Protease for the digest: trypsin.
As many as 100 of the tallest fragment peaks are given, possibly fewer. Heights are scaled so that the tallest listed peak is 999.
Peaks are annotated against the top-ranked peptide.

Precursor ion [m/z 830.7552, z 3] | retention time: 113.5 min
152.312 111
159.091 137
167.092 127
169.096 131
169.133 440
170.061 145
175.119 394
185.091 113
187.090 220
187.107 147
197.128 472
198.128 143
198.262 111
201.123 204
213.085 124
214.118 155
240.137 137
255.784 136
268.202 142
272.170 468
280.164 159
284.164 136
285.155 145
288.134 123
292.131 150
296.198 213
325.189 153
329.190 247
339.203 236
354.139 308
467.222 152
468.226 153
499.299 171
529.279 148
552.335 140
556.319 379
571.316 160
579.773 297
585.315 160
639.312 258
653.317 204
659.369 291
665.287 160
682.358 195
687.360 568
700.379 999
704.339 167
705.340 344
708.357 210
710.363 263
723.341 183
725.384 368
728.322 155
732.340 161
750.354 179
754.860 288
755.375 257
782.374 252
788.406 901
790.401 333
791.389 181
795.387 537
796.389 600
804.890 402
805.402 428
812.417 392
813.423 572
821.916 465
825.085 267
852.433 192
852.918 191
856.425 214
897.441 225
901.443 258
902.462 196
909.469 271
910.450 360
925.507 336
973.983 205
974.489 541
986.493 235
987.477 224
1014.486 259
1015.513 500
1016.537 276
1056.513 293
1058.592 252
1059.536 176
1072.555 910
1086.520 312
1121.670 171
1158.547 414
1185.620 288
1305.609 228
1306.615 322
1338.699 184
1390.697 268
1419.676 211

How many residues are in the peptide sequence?
25 amino acid residues.

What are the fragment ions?
  175.119 y1 +R
  272.170 y2 +P
  329.190 y3 +G
  499.299 y5 +GL
  556.319 y6 +G
  687.360 y7 +M
  788.406 y8 +T
  1072.555 y11 +GNL
  1014.486 b10
  1158.547 b12 +SG
  579.773 b12²⁺
  1305.609 b13 +F
  653.317 b13²⁺
  795.387 b16²⁺ +LGN
  240.137 b3-H2O
  987.477 b20-H2O²⁺
  986.493 a10
  825.085 precursor-NH3³⁺
  285.155 internal LGN
  292.131 internal SGF
  325.189 internal GLGP
  1306.615 b13+i

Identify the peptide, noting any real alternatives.
IGSGDRDEALSGFLGNLTMGGLGPR
ID confidence: almost certain